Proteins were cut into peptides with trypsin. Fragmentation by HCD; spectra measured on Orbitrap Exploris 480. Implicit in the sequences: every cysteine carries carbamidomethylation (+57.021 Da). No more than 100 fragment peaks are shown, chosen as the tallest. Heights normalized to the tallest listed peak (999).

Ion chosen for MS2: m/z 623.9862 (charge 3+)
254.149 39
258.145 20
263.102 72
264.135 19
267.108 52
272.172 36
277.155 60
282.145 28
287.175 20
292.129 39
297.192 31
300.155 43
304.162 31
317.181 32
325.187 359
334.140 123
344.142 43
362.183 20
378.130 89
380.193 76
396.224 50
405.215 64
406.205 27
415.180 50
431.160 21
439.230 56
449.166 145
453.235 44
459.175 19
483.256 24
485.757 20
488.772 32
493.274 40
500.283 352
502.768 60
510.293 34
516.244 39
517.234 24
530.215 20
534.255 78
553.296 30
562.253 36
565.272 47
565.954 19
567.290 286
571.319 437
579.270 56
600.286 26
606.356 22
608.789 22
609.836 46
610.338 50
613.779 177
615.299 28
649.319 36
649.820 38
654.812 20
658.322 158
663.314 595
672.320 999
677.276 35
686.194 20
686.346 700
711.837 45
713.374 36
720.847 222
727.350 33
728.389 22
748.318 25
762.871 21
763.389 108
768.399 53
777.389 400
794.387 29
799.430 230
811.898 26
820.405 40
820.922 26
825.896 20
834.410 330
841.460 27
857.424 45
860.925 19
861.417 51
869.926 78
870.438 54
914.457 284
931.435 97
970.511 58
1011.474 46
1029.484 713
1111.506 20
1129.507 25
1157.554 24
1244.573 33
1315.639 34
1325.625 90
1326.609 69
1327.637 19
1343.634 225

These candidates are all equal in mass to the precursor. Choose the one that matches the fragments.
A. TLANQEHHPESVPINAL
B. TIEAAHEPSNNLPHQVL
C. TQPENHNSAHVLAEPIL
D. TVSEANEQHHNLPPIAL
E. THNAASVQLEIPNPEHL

A (TLANQEHHPESVPINAL). Matched b and y ions per candidate: 11 for A, 2 for B, 2 for C, 2 for D and 1 for E.

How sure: 99%
Explained peaks: 317.181 -> y3; 794.387 -> b7; 931.435 -> b8; 579.270 -> b10++; 1244.573 -> b11; 1343.634 -> b12; 672.320 -> b12++; 720.847 -> b13++; 777.389 -> b14++; 834.410 -> b15++; 869.926 -> b16++; 300.155 -> y3-NH3; 510.293 -> y5-NH3; 727.350 -> y13-NH3++; 613.779 -> b11-H2O++; 1325.625 -> b12-H2O; 1326.609 -> b12-NH3; 663.314 -> b12-H2O++; 711.837 -> b13-H2O++; 825.896 -> b15-NH3++; 860.925 -> b16-H2O++; 861.417 -> b16-NH3++; 1315.639 -> a12; 325.187 -> internal-PIN; 396.224 -> internal-PINA